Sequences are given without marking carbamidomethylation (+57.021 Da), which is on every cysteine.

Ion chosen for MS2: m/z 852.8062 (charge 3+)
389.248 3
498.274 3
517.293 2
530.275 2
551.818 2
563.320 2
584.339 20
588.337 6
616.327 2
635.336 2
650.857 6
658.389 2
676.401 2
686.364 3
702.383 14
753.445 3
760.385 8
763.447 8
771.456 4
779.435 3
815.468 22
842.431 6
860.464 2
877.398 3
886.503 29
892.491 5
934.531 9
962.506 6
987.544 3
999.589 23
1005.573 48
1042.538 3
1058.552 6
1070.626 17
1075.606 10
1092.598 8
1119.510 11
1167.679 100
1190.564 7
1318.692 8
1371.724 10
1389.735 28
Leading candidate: LESSLKLYAPESAPALALNAQIEK
Assignment confidence: 0.99
PTMs: none
Share of listed intensity explained: 77%
Cleavages seen: 15 of 23
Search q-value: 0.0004
Precursor neutral mass: 2555.397 Da
Annotation: y4 517.293 | y5 588.337 | y6 702.383 | y7 815.468 | y8 886.503 | y9 999.589 | y10 1070.626 | y11 1167.679 | y11++ 584.339 | b6 658.389 | b7 771.456 | b8 934.531 | b9 1005.573 | b10++ 551.818 | b11++ 616.327 | b12 1318.692 | b13 1389.735 | b7-H2O 753.445 | b9-H2O 987.544 | b13-H2O 1371.724 | b13-H2O++ 686.364

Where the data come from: Species sampled: Arabidopsis thaliana. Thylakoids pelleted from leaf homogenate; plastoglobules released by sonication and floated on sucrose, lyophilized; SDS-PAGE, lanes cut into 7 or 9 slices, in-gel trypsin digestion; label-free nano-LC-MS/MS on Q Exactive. Recorded for this sample: strain: Col-0; time: 2.5 weeks growth; medium: soil, 16 hour photoperiod. Enzyme: trypsin. Run on Q Exactive.